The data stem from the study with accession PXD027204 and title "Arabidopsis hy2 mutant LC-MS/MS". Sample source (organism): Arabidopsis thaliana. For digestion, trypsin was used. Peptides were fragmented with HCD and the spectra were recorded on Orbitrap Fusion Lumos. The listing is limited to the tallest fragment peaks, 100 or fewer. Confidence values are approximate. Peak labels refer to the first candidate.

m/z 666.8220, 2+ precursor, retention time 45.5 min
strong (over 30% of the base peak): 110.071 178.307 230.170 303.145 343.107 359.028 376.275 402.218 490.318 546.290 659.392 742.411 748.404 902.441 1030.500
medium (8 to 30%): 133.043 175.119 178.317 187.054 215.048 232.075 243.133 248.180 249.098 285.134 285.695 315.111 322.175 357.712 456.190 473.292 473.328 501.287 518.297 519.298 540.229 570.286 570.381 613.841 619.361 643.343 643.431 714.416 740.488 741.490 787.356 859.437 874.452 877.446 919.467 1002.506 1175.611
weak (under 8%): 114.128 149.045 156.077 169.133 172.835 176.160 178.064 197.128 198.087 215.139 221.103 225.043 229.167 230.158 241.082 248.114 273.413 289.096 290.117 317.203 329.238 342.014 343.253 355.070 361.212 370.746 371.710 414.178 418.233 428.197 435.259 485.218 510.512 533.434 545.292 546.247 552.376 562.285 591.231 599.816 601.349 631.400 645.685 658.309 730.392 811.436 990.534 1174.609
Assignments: y(2)+ (303.145), y(4)+ (591.231), y(6)+ (787.356), b(1)+ (361.212), b(2)+ (418.233), b(3)+ (546.290), b(4)+ (643.343), b(5)+ (742.411), b(6)+ (902.441), b(7)+ (1030.500), y(2)-H2O+ (285.134), y(3)-NH3+ (414.178), a(3)+ (518.297), a(5)+ (714.416), a(6)+ (874.452), a(7)+ (1002.506), precursor-NH3++ (658.309), QPVC[+57.0215] internal (485.218), immonium H (110.071), immonium C(cam) (133.043), cleaved tag (230.170)
First choice: [+229.1629]-MGQPVC[+57.0215]QHF
Estimated probability: 0.99
Runners-up: none close
PTMs: a TMT 6/10/11-plex tag on the N-terminus and carbamidomethylation on C6
Theoretical neutral mass: 1331.6318 Da
Precursor error: -1.7 ppm
Matched intensity: 36%
Bond coverage: 7 of 8
Observed mass: 1331.629 Da
Order taken from the database: H8-F9